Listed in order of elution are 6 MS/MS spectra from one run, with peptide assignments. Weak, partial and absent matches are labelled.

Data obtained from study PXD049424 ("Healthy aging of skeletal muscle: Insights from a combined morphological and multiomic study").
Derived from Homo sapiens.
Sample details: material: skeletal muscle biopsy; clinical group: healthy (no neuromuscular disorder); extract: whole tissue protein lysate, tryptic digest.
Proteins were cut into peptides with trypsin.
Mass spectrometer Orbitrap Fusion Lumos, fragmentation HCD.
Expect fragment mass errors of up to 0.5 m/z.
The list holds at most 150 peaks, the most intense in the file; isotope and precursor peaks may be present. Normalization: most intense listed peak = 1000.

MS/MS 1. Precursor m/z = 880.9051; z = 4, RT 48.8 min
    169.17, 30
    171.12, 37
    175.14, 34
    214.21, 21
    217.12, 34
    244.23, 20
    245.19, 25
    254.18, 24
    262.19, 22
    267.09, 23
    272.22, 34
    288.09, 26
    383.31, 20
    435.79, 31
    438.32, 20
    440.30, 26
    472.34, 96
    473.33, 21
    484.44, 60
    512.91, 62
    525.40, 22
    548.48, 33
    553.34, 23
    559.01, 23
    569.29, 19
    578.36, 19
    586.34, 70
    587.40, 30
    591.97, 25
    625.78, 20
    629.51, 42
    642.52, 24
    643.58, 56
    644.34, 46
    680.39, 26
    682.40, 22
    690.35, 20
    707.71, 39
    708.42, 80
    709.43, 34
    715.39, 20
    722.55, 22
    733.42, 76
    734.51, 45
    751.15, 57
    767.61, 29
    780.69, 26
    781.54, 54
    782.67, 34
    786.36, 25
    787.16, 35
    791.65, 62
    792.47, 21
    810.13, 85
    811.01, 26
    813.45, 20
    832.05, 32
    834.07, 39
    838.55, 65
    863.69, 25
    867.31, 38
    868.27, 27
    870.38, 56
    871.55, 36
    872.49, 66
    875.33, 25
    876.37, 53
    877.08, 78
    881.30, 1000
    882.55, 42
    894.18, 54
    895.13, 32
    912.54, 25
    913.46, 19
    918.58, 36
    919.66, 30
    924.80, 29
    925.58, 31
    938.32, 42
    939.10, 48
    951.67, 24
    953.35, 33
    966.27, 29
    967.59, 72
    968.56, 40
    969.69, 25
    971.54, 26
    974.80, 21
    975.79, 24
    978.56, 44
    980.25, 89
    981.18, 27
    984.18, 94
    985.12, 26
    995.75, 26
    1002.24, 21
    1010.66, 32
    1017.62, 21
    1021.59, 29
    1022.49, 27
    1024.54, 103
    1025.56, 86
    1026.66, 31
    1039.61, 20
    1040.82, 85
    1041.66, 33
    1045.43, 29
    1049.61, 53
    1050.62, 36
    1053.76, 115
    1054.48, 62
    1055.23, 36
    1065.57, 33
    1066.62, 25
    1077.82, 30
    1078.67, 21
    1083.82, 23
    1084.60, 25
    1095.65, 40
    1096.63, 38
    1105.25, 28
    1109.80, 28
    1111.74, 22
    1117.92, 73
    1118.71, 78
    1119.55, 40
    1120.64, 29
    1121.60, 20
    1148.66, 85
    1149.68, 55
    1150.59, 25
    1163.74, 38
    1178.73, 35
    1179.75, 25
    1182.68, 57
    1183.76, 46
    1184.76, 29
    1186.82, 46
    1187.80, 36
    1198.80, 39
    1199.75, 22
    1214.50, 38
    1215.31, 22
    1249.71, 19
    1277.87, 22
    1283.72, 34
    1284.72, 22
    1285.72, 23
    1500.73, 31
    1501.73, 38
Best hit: GLTEGLHGFHVHEFGDN(deam)TAGC(cam)TSAGPHFNPLSR 0.80
Peak identities:
- b2, 171.12
- y1, 175.14
- y2-NH3, 245.19
- b3-H2O, 254.18
- y2, 262.19
- b3, 272.22
- y7(2+), 435.79
- b5-H2O, 440.30
- y4, 472.34
- y4 iso1, 473.33
- y8(2+), 484.44
- b10(2+), 525.40
- y10(2+), 548.48
- b6-H2O, 553.34
- y5, 586.34
- y5 iso1, 587.40
- y11(2+), 591.97
- y12(2+), 642.52
- b12(2+), 643.58
- a7, 680.39
- b7, 708.42
- b7 iso1, 709.43
- y6-H2O, 715.39
- y13(2+), 722.55
- y6, 733.42
- y6 iso1, 734.51
- b14(2+), 781.54
- b15(2+), 810.13
- b16(2+), 867.31
- y7, 870.38
- y7 iso1, 871.55
- b9, 912.54
- b9 iso1, 913.46
- y8, 967.59
- y8 iso1, 968.56
- y27(3+), 984.18
- a10, 1021.59
- y9, 1024.54
- y9 iso1, 1025.56
- b20(2+), 1039.61
- b10, 1049.61
- b10 iso1, 1050.62
- y10, 1095.65
- y21(2+), 1118.71
- b11, 1148.66
- b11 iso1, 1149.68
- y11, 1182.68
- y11 iso1, 1183.76
- b25(2+), 1277.87
- y12, 1283.72
- y12 iso1, 1284.72
- b12, 1285.72
- y14, 1500.73

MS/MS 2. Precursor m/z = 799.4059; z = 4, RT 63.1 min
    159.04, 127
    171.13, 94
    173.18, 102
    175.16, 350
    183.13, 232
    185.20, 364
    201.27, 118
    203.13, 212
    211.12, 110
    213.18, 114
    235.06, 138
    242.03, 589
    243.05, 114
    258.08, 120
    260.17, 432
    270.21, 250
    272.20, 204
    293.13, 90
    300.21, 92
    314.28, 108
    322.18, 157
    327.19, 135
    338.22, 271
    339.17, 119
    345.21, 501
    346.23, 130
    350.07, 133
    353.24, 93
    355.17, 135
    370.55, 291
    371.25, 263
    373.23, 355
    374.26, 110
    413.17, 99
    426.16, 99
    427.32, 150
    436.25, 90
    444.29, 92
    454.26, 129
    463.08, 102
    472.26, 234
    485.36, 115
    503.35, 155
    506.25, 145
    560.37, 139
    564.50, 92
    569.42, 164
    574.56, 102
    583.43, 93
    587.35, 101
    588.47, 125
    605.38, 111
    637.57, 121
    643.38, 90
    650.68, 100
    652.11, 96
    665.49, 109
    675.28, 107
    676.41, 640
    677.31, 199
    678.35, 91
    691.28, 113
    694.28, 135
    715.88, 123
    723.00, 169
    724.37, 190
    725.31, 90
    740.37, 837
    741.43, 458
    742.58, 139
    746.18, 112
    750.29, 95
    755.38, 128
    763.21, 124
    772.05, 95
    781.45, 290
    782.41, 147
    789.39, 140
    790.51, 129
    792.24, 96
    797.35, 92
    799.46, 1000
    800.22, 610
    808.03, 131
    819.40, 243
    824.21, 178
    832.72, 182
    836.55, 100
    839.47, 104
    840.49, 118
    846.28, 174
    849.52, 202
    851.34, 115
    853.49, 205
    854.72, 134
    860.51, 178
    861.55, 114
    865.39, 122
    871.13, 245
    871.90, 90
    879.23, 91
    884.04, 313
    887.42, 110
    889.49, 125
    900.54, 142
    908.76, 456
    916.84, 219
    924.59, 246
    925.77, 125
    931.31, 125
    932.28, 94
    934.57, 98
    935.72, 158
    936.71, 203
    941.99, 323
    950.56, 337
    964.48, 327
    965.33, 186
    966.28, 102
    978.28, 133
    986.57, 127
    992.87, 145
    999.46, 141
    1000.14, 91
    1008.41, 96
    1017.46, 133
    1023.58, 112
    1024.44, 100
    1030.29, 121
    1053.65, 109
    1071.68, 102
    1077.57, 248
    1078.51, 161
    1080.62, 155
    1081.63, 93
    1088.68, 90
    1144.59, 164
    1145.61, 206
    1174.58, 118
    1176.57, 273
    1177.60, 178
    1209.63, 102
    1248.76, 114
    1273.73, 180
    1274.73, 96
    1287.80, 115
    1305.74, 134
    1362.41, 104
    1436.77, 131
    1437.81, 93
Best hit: not identified

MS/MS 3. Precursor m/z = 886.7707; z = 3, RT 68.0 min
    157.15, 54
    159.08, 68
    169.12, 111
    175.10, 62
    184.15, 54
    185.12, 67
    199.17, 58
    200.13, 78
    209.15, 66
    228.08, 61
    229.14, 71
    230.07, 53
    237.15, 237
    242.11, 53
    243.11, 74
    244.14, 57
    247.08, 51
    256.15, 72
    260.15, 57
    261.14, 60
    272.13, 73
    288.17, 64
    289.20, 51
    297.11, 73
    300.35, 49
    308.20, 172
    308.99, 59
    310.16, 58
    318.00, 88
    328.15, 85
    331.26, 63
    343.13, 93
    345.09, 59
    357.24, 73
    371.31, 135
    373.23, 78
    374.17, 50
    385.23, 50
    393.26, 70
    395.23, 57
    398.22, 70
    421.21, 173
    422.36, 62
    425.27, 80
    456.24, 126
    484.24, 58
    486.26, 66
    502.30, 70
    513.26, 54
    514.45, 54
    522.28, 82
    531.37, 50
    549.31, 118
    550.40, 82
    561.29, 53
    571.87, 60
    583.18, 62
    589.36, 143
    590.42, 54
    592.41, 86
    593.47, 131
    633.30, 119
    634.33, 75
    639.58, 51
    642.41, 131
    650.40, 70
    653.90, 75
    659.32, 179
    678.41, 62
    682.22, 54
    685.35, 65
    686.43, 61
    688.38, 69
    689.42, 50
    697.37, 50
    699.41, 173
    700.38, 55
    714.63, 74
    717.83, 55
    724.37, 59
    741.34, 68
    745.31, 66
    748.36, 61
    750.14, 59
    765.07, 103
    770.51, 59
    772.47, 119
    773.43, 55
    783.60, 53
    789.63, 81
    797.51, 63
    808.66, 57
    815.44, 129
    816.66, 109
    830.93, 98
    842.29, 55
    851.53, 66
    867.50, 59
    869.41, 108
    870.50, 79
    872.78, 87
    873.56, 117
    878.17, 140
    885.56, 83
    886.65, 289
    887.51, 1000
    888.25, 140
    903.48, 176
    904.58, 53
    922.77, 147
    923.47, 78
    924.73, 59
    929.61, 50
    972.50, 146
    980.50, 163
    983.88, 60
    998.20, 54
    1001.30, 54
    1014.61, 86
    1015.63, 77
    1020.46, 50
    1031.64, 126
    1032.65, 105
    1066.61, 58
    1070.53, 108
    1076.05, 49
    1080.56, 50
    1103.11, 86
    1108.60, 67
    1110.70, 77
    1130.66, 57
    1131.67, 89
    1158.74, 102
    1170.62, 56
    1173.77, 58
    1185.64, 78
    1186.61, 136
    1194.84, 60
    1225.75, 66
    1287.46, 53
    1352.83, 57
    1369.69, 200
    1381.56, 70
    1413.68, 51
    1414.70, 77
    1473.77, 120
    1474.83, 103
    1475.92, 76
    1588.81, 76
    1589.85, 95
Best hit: VHAIQC(triox)DVRDPDMVQNTVSELIK 0.85
Modifications: trioxidation on C6
Peak identities:
- a2, 209.15
- b2, 237.15
- y2, 260.15
- b3, 308.20
- y3, 373.23
- a4, 393.26
- y7(2+), 395.23
- b4, 421.21
- b4 iso1, 422.36
- y4, 502.30
- b5, 549.31
- y5, 589.36
- y5 iso1, 590.42
- b10(2+), 593.47
- y6, 688.38
- b12(2+), 699.41
- b13(2+), 765.07
- b7, 815.44
- y8, 903.48
- y8 iso1, 904.58
- y16(2+), 922.77
- y9, 1031.64
- y9 iso1, 1032.65
- b9, 1070.53
- y10, 1130.66
- b10, 1185.64
- y13, 1473.77
- y13 iso1, 1474.83
- y14, 1588.81

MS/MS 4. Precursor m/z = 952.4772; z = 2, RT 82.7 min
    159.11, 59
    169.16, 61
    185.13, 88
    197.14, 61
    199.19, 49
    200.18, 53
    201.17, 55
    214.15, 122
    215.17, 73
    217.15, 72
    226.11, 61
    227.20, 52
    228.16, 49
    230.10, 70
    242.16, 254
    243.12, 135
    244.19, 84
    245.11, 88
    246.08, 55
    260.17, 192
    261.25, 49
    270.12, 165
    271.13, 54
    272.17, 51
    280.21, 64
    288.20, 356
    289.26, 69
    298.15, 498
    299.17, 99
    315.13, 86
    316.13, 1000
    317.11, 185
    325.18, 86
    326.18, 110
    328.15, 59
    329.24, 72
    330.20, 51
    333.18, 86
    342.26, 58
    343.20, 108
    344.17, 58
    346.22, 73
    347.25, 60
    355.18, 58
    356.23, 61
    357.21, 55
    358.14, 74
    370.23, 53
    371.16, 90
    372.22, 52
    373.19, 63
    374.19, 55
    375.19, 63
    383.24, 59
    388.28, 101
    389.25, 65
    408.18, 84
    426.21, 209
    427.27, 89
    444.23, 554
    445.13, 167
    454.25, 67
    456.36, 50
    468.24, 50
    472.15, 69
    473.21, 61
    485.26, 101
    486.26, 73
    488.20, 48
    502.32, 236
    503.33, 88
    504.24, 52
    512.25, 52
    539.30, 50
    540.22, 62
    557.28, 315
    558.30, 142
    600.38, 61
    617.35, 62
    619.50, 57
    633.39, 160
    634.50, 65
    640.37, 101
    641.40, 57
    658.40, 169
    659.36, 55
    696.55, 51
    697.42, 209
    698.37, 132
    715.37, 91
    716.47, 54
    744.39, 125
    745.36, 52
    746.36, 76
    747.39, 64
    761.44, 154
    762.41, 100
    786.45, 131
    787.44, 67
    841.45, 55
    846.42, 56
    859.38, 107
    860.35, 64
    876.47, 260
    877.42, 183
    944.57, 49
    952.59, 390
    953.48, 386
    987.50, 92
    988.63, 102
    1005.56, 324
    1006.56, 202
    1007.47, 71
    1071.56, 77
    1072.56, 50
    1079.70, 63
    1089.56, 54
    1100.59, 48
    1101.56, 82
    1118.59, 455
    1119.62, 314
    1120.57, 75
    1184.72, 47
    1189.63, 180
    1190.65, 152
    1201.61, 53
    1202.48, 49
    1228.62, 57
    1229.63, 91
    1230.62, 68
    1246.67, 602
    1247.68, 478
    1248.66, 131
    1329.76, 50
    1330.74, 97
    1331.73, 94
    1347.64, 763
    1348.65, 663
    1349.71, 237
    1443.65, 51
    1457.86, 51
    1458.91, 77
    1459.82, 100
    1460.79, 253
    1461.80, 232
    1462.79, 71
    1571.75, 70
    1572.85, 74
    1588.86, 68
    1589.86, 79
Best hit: (fo)-SSIQITGALEDQMNQLK 0.75; alternatively S(fo)SIQITGALEDQMNQLK 0.05; alternatively SS(fo)IQITGALEDQMNQLK 0.05
Peak identities (best match):
- b2-H2O, 185.13
- y2-H2O, 242.16
- y2, 260.17
- a3, 288.20
- b3-H2O, 298.15
- b3, 316.13
- y3-H2O, 370.23
- y3-NH3, 371.16
- y3, 388.28
- b4-H2O, 426.21
- b4, 444.23
- b4 iso1, 445.13
- y4-NH3, 485.26
- y4, 502.32
- y4 iso1, 503.33
- b5-H2O, 539.30
- b5-NH3, 540.22
- b5, 557.28
- b5 iso1, 558.30
- y5, 633.39
- y5 iso1, 634.50
- b6-H2O, 640.37
- b6, 658.40
- b6 iso1, 659.36
- b7-H2O, 697.42
- b7, 715.37
- b7 iso1, 716.47
- y6-NH3, 744.39
- y6-NH3 iso1, 745.36
- y6, 761.44
- b8, 786.45
- b8 iso1, 787.44
- y7-NH3, 859.38
- y7-NH3 iso1, 860.35
- y7, 876.47
- y7 iso1, 877.42
- y8-H2O, 987.50
- y8, 1005.56
- y8 iso1, 1006.56
- y9-H2O, 1100.59
- y9-NH3, 1101.56
- y9, 1118.59
- y9 iso1, 1119.62
- y10, 1189.63
- y10 iso1, 1190.65
- y11-H2O, 1228.62
- y11-NH3, 1229.63
- y11-NH3 iso1, 1230.62
- y11, 1246.67
- y11 iso1, 1247.68
- y12-H2O, 1329.76
- y12, 1347.64
- y12 iso1, 1348.65
- y13, 1460.79
- y13 iso1, 1461.80
- y14-NH3, 1571.75
- y14-NH3 iso1, 1572.85
- y14, 1588.86
- y14 iso1, 1589.86

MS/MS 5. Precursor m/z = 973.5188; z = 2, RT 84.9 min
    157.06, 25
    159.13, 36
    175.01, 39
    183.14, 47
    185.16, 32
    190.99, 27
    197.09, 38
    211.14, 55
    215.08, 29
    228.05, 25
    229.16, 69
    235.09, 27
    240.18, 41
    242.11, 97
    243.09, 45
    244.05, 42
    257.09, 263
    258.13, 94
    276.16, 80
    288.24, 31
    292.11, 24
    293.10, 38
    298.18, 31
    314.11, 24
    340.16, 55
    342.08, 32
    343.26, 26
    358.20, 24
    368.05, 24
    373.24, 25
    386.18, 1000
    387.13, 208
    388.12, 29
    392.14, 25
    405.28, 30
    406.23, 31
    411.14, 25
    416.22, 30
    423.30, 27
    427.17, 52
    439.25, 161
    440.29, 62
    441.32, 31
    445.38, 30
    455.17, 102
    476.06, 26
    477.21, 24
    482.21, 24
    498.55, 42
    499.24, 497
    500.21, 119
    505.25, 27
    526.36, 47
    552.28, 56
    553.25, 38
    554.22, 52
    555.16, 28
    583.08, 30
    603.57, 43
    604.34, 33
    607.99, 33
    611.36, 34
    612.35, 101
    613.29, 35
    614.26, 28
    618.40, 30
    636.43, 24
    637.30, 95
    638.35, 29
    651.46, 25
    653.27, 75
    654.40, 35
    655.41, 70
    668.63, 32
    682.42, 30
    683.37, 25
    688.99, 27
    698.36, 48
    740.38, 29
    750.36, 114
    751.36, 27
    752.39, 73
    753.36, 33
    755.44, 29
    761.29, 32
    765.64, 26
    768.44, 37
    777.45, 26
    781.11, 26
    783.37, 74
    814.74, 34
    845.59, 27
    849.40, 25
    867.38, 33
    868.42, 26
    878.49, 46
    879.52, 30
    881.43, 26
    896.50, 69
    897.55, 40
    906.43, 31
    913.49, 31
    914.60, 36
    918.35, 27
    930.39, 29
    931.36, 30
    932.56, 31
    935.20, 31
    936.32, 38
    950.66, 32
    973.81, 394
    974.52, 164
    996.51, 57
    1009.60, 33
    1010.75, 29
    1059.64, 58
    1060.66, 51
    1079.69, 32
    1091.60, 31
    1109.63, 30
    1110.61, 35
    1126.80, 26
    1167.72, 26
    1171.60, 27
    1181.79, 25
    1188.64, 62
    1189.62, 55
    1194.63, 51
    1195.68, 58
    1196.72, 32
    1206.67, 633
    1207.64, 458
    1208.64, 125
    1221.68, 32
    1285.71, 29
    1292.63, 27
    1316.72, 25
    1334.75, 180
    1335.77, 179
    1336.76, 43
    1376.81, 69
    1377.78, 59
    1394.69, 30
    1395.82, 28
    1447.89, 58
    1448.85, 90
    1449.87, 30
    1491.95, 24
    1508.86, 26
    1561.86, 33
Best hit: (fo)-EVELLKPIEDVTIYEK 0.90
Modifications: formylation on the N-terminus
Peak identities:
- a2, 229.16
- b2, 257.09
- y2, 276.16
- a3, 358.20
- b3, 386.18
- b3 iso1, 387.13
- y3, 439.25
- y3 iso1, 440.29
- b4, 499.24
- b4 iso1, 500.21
- y4, 552.28
- b5, 612.35
- b5 iso1, 613.29
- y5, 653.27
- y5 iso1, 654.40
- b6, 740.38
- y6, 752.39
- y6 iso1, 753.36
- y7-H2O, 849.40
- y7, 867.38
- b8-H2O, 932.56
- b8, 950.66
- y8, 996.51
- b9, 1079.69
- y9-H2O, 1091.60
- y9, 1109.63
- y10-H2O, 1188.64
- b10, 1194.63
- y10, 1206.67
- y10 iso1, 1207.64
- y11-H2O, 1316.72
- y11, 1334.75
- y11 iso1, 1335.77
- b12-H2O, 1376.81
- b12, 1394.69
- b12 iso1, 1395.82
- y12, 1447.89

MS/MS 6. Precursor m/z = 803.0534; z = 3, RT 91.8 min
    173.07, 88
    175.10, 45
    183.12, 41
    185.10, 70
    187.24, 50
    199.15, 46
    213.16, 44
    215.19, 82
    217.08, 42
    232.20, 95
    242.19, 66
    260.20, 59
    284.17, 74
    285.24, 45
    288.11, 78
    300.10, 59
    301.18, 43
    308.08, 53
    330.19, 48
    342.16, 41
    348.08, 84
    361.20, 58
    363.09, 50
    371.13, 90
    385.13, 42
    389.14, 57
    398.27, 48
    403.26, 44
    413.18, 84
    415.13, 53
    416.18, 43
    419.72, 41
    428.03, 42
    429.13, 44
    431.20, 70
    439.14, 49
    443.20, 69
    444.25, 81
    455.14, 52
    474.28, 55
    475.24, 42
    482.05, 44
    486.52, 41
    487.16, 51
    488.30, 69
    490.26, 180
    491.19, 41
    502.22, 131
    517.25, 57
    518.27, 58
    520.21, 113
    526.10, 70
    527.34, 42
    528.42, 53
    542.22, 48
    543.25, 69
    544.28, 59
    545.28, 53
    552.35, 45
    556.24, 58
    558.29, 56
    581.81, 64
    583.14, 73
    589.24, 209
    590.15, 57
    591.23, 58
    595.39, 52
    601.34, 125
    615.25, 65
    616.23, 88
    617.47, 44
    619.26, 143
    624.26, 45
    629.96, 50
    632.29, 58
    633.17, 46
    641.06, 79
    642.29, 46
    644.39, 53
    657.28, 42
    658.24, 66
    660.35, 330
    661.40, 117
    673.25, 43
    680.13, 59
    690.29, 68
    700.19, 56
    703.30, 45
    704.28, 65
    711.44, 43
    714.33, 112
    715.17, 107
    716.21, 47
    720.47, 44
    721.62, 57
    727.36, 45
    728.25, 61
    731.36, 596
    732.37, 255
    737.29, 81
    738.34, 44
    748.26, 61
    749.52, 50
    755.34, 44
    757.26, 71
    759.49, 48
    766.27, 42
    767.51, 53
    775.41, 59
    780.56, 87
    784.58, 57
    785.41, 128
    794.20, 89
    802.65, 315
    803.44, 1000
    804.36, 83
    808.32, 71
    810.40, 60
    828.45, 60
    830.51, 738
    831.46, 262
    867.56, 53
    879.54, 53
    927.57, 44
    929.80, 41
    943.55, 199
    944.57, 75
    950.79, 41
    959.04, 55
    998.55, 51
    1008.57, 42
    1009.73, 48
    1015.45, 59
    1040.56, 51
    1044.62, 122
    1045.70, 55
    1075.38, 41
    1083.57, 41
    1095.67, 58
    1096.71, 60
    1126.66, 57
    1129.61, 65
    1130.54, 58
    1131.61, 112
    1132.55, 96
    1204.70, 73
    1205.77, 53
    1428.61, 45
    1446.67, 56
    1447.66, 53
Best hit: TASEMVLAD(-h2o)DNFSTIVAAVEEGR 0.40; alternatively TASEMVLADD(-h2o)NFSTIVAAVEEGR 0.40
Peak identities (best match):
- b2, 173.07
- y1, 175.10
- y2, 232.20
- b3-H2O, 242.19
- b3, 260.20
- y3, 361.20
- b4-H2O, 371.13
- b4, 389.14
- y4, 490.26
- y4 iso1, 491.19
- b5-H2O, 502.22
- b5, 520.21
- y5, 589.24
- y5 iso1, 590.15
- b6-H2O, 601.34
- b6, 619.26
- y6, 660.35
- y6 iso1, 661.40
- b7-H2O or y7-NH3, 714.33
- y7, 731.36
- a8, 775.41
- b15-H2O(2+), 780.56
- b8-H2O, 785.41
- y8, 830.51
- y8 iso1, 831.46
- y9, 943.55
- b10, 1015.45
- y10, 1044.62
- y10 iso1, 1045.70
- b11, 1129.61
- b11 iso1, 1130.54
- y11, 1131.61
- y11 iso1, 1132.55
- b14-H2O, 1446.67